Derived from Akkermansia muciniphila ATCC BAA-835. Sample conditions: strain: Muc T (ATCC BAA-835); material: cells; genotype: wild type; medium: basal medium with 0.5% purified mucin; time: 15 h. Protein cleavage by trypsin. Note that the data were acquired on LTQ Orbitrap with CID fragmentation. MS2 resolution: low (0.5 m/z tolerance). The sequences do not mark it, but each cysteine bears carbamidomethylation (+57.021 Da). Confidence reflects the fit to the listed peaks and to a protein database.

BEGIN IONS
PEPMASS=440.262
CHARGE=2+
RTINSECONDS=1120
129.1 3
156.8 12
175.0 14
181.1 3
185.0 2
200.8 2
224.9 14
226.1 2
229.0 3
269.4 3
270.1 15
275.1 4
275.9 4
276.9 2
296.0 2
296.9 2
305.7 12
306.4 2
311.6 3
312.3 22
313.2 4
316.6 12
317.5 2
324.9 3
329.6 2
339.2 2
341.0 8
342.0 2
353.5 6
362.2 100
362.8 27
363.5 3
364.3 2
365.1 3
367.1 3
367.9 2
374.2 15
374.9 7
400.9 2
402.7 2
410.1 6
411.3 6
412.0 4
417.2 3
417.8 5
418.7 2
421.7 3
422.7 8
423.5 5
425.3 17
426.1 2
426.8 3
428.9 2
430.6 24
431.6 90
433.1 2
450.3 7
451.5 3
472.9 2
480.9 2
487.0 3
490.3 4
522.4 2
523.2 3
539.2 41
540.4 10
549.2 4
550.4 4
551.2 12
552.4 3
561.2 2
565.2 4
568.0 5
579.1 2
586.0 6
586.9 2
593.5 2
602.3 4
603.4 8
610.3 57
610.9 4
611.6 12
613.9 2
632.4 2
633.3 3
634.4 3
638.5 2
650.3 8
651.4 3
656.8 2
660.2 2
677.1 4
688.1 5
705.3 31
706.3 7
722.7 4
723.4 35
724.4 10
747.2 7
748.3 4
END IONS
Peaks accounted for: {"175.0": "y1 +R", "312.3": "y2 +H", "425.3": "y3 +L", "539.2": "y4 +N", "610.3": "y5 +A", "305.7": "y5++", "723.4": "y6 +L", "362.2": "y6++", "156.8": "b2 +GV", "270.1": "b3 +L", "705.3": "b7", "551.2": "b6-NH3", "129.1": "a2", "426.1": "y3 isotope", "552.4": "b6-NH3 isotope", "724.4": "y6 isotope"}
Rank 1: GVLANLHR [confident]
Modifications: none; Elemental formula: C38H66N14O10; Theoretical neutral mass: 878.5086 Da; Matched intensity: 45%; Backbone bonds with an ion: 6 of 7; Organism: Akkermansia muciniphila; Order not fixed by the main ion series: G1-V2